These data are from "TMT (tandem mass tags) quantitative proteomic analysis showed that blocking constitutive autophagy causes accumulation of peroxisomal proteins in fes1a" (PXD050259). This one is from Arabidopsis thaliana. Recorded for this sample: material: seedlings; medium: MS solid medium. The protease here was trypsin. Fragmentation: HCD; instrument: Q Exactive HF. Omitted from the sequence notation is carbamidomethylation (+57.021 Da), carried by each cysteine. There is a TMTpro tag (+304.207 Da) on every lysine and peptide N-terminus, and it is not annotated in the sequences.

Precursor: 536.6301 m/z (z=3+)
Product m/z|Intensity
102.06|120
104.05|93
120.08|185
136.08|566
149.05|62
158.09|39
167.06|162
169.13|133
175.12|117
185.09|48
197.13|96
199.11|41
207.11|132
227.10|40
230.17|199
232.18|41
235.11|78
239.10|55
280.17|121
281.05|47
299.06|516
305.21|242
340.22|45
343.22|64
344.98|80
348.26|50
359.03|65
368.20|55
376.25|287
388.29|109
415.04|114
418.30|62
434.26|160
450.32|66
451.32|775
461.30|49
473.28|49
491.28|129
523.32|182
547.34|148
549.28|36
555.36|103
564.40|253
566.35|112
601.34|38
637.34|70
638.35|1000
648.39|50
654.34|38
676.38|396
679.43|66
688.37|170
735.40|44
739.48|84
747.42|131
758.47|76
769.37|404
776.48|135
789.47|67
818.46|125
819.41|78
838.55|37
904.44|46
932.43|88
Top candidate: ELEIMSQNALR (0.99)
Mods: only the fixed ones
Molecular formula: C62[13C]7H119N17[15N]2O22S
Monoisotopic mass: 1606.8673 Da
Explained intensity: 19%
Bond coverage: 8 of 10
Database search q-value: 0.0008
Measured neutral mass: 1606.868 Da
Residues the ladder does not order: N8-L10
Fragment annotation: 102.06 Imm-E | 104.05 Imm-M | 158.09 y1-NH3 | 175.12 y1 | 305.21 tag ion | 434.26 b1 | 473.28 y4 | 547.34 b2 | 601.34 y5 | 648.39 a3 | 676.38 b3 | 688.37 y6 | 789.47 b4 | 819.41 y7